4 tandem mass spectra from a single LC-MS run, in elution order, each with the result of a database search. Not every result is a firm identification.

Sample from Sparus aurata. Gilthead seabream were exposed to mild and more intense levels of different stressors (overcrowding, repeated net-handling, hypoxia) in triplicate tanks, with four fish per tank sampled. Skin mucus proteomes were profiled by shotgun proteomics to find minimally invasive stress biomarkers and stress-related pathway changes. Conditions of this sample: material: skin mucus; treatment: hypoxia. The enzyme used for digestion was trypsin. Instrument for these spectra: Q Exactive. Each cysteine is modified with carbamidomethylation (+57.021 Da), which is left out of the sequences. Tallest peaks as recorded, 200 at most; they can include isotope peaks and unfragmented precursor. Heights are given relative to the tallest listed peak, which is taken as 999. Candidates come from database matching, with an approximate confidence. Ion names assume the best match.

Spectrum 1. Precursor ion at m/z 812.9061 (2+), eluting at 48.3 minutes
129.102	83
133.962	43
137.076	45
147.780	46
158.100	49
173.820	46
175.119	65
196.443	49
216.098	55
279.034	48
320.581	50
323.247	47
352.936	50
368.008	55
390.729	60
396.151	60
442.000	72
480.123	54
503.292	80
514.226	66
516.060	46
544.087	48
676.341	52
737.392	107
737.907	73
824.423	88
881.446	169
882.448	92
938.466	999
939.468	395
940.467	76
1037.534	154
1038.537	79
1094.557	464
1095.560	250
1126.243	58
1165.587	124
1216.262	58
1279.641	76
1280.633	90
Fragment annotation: 175.119 = y1, 503.292 = y4, 737.392 = y6, 824.423 = y7, 881.446 = y8, 938.466 = y9, 1037.534 = y10, 1094.557 = y11, 1165.587 = y12, 1279.641 = y14, 216.098 = internal TGG, 882.448 = y8 isotope, 939.468 = y9 isotope, 940.467 = y9 2nd isotope, 1038.537 = y10 isotope, 1095.560 = y11 isotope
Best hit: RSTGGAGVGGSSFSIQR with an M+1 precursor
Match confidence: 0.90
Intensity explained: 71%

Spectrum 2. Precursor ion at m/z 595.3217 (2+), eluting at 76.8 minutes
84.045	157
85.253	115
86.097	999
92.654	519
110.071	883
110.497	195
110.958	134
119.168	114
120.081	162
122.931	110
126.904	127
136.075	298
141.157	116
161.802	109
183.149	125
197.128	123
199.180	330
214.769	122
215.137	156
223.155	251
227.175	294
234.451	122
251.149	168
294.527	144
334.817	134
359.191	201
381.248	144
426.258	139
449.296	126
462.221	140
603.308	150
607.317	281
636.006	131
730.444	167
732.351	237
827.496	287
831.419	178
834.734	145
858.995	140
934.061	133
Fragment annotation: 603.308 = y5, 732.351 = y6, 831.419 = y7, 227.175 = b2, 199.180 = a2, 84.045 = imm E-H2O, 86.097 = imm L/I
Best hit: LLMVEGELER with an M+1 precursor
Match confidence: 0.80

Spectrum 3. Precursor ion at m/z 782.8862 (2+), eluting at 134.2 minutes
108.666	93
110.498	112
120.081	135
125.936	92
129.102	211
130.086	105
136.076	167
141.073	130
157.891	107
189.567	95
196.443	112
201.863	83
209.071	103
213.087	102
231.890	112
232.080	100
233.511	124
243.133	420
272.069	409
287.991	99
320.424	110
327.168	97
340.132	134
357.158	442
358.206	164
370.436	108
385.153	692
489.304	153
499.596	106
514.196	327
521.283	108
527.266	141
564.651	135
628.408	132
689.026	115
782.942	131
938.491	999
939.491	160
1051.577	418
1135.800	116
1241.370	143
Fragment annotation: 489.304 = y4, 938.491 = y8, 1051.577 = y9, 272.069 = b2, 385.153 = b3, 514.196 = b4, 129.102 = y1-H2O, 130.086 = y1-NH3, 358.206 = y3-H2O, 357.158 = a3, 243.133 = internal LE, 120.081 = imm F, 939.491 = y8 isotope
Best hit: CQ(-17.03)LEISFNTLQTK
Match confidence: 0.40

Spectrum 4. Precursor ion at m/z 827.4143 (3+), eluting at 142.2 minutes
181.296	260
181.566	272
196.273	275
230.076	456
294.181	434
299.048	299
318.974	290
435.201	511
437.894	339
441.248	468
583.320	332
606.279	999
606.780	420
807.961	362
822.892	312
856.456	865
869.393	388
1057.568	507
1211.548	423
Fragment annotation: 294.181 = y2, 441.248 = y3, 583.320 = y5, 856.456 = y8, 869.393 = b7, 435.201 = b7++, 1211.548 = b10, 606.279 = b10++, 230.076 = internal ND, 606.780 = b10++ isotope
Best hit: PMFHQLDINDVNSITTAAAFFK
Match confidence: 0.90
Intensity explained: 64%